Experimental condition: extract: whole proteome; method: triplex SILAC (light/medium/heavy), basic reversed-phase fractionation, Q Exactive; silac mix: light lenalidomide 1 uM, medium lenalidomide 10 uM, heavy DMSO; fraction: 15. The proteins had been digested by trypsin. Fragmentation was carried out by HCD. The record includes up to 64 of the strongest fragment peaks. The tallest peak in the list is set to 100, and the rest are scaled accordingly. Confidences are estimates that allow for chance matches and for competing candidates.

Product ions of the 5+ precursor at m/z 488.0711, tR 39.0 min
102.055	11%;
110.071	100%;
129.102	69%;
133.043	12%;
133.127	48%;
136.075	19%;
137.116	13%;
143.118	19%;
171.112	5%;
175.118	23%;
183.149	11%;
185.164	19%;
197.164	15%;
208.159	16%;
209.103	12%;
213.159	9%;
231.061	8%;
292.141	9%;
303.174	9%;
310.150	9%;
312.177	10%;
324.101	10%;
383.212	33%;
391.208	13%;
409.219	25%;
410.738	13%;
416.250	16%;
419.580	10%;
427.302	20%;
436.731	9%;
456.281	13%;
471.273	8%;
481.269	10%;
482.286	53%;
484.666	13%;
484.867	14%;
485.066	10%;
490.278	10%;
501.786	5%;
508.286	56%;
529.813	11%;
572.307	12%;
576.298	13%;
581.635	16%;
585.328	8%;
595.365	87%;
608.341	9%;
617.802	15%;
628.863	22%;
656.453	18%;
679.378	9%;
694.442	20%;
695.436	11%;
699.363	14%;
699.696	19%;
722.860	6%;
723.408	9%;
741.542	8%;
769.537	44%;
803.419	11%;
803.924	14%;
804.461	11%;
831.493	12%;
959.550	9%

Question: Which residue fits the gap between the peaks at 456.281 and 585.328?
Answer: A residue mass of 129.043, that of glutamate (E), matches the observed gap of 129.047.

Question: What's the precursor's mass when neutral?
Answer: 2435.319 Da, obtained as 5 × (m/z − 1.00728).

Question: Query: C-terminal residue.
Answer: Residue: arginine (R).

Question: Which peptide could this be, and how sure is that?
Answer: KIVDEAVKHC[Carbamidomethyl]PTVQHVLVAHR
Confidence in the match: almost certain, 99%
Other contenders: nothing close

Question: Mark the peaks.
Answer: 102.055 -> imm(E), 110.071 -> imm(H), 133.043 -> imm(C(cam)), 143.118 -> internal-AV-CO, 171.112 -> internal-AV, 175.118 -> y1+, 185.164 -> internal-IV-CO, 209.103 -> internal-AH, 213.159 -> internal-IV, 312.177 -> y2+, 383.212 -> y3+, 416.250 -> y7++, 419.580 -> y11+++, 456.281 -> b4+, 482.286 -> y4+, 484.666 -> precursor-NH3^5, 484.867 -> precursor-NH3^5 isotope, 485.066 -> precursor-NH3^5 2nd isotope, 501.786 -> b9-H2O++, 529.813 -> y9++, 581.635 -> b15+++, 585.328 -> b5+, 595.365 -> y5+, 628.863 -> y11++, 699.363 -> y18+++, 699.696 -> y18+++ isotope, 803.419 -> b14++, 803.924 -> b14++ isotope, 831.493 -> y7+, 959.550 -> y8+

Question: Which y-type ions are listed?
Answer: y1, y2, y3, y4, y5, y7, y8, y9, y11 and y18.

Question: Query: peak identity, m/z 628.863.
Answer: What appears at m/z 628.863 is y11++, namely the last 11 residues (PTVQHVLVAHR), charge 2+.